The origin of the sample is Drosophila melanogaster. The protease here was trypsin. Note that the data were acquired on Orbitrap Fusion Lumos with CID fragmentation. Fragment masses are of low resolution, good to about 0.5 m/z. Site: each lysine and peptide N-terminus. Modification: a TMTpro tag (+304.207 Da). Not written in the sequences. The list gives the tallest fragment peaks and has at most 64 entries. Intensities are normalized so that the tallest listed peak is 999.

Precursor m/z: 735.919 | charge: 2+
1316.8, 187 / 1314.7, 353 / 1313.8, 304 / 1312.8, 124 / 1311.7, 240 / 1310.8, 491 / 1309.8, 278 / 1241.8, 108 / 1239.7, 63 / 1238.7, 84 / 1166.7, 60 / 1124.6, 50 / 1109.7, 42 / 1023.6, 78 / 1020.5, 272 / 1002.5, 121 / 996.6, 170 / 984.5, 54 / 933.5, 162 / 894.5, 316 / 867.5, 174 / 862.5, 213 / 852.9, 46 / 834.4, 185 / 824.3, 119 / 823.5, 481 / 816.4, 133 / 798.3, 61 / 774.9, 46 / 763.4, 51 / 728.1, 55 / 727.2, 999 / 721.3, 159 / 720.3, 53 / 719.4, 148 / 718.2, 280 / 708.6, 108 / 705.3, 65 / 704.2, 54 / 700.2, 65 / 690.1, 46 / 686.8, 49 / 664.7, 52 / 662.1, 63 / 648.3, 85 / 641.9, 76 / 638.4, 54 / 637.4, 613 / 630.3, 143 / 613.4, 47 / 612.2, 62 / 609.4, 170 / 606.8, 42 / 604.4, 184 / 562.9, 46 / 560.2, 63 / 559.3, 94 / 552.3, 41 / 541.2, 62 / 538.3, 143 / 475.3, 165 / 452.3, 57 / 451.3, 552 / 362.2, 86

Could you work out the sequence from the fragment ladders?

From precursor m/z 735.919 and charge 2+, the neutral mass comes to 1469.823 Da.

Series: y; read from: C-terminus; start: water plus a proton (19.018):
y1 451.3: +432.3 = K(+304.21)
y2 538.3: +87.0 = S
y3 609.4: +71.1 = A
y5 867.5: +258.1 = tentatively E + E
y6 996.6: +129.1 = E
y7 1109.7: +113.1 = L/I
End of the y ladder to MH+: 361.1 = G with the terminal +304.21

b fragments, read from the N-terminus, starting with one proton (1.007):
b1 362.2: +361.2 = G with the terminal +304.21
b2 475.3: +113.1 = L/I
b3 604.4: +129.1 = E
b5 862.5: +258.1 = tentatively E + E
b6 933.5: +71.0 = A
b7 1020.5: +87.0 = S
(MH+ - H2O) less the final b ion: 432.3 = K(+304.21)

Result: GLE{258.1}ASK, incomplete where a mass is shown. L is written for L/I.

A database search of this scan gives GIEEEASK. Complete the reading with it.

258.1 Da is EE, whose residues add up to 258.085.
Whole peptide: calculated 1469.822 Da, measured 1469.823.

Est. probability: 98%
Peak labels:
362.2 → b1
451.3 → y1
452.3 → y1 13C
475.3 → b2
538.3 → y2
604.4 → b3
609.4 → y3
705.3 → a4
727.2 → p-H2O++
862.5 → b5
867.5 → y5
933.5 → b6
996.6 → y6
1002.5 → b7-H2O
1020.5 → b7
1109.7 → y7